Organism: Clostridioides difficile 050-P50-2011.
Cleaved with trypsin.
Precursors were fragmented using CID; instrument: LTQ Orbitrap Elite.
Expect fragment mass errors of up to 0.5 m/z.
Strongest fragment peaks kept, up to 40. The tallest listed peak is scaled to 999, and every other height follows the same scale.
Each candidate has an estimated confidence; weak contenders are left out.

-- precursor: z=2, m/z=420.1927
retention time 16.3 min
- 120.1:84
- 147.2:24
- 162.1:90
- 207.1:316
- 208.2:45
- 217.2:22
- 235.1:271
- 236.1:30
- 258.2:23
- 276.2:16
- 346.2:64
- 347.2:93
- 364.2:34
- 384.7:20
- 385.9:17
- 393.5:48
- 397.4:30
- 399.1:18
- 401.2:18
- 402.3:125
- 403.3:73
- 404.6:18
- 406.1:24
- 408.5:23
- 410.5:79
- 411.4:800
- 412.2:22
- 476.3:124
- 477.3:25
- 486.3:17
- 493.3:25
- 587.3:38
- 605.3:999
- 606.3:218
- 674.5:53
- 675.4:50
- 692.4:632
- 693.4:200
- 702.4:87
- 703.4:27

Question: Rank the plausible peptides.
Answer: FSEEAEK - 99%

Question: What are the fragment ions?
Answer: y(5)+ at 605.3, precursor-H2O++ at 411.4, y(6)+ at 692.4, a(2)+ at 207.1, b(2)+ at 235.1, y(5)+ iso1 at 606.3, y(4)+ at 476.3, y(3)+ at 347.2, b(3)-H2O+ at 346.2, y(5)-H2O+ at 587.3, b(3)+ at 364.2, b(4)+ at 493.3, y(4)+ iso1 at 477.3, y(1)+ at 147.2, y(2)-H2O+ at 258.2, b(2)-H2O+ at 217.2, y(2)+ at 276.2

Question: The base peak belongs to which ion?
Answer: Peak m/z 605.3 -> y(5)+: the last 5 residues (EEAEK), charge 1+.

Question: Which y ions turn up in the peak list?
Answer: y1, y2, y3, y4, y5 and y6.

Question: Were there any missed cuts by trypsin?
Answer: Zero.